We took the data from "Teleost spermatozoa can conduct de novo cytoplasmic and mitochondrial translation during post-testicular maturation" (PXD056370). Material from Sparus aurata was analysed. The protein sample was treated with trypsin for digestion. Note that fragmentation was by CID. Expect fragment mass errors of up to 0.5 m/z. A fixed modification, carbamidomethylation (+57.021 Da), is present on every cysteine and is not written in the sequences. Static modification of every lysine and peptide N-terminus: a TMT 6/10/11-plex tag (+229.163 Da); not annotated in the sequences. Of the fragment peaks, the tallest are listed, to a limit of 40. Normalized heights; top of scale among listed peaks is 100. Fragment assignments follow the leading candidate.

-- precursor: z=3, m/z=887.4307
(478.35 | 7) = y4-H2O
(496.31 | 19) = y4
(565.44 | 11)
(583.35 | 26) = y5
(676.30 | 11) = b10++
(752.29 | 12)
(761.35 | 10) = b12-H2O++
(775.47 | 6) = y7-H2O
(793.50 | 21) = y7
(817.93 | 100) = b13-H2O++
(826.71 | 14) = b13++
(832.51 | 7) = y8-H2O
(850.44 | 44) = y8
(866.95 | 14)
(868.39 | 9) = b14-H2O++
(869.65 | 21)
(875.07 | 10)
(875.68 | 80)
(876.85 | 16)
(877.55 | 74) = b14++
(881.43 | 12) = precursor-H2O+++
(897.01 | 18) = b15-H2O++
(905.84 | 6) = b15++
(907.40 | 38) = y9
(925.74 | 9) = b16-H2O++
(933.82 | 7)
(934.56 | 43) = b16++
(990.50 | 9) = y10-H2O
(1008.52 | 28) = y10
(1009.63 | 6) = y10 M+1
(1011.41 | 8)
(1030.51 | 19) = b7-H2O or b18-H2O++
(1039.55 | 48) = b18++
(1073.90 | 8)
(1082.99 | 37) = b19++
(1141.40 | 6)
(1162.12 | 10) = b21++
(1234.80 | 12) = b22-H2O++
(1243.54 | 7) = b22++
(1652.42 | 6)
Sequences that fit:
* QVDFVDDTDSSTLTGGPISGTYR - fairly confident
Modified residues: only the fixed ones
Calculated monoisotopic mass: 2659.2816 Da
Precursor error: -4.3 ppm
Intensity explained: 77%
Protein: Carbonic anhydrase (cahz, A0A671VMP8)
Precursor neutral mass: 2659.270 Da
Order not shown by the fragments: Q1-S10, S11-L13, P17-I18, G20-T21